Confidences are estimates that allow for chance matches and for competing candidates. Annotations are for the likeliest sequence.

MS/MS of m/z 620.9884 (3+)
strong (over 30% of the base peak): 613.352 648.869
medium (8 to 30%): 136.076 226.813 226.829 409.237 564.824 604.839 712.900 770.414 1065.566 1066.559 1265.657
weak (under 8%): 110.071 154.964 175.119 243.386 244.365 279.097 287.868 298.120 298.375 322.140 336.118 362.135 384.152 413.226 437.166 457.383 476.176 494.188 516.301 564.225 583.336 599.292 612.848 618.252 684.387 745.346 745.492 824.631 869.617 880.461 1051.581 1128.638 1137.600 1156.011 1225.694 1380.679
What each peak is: 175.119 -> y1 +R; 413.226 -> y3 +TH; 599.292 -> y5 +GE; 516.301 -> y6^2 +K[+304.2071]; 1128.638 -> y7 +P; 564.824 -> y7^2; 1225.694 -> y8 +P; 613.352 -> y8^2; 648.869 -> y9^2 +A; 684.387 -> y10^2 +A; 712.900 -> y11^2 +G; 770.414 -> y12^2 +D; 880.461 -> y14^2 +GY; 322.140 -> b3 +TGY; 437.166 -> b4 +D; 494.188 -> b5 +G; 604.839 -> y8-NH3^2; 476.176 -> b5-H2O; 618.252 -> b7-H2O; 279.097 -> int. YD; 336.118 -> int. GYD; 110.071 -> H immonium; 136.076 -> Y immonium
Candidate: TGYDGAAPPK[+304.2071]GETHR
Confidence: 99%
Modifications: a TMTpro tag on K10; Mass error: -0.9 ppm; Share of listed intensity explained: 65%; Backbone bonds with an ion: 11 of 14; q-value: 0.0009; Neutral mass: 1859.943 Da; Order not shown by the fragments: G2-Y3, G11-E12, T13-H14

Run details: Proteolysis was carried out with trypsin. Measured on Orbitrap Fusion Lumos.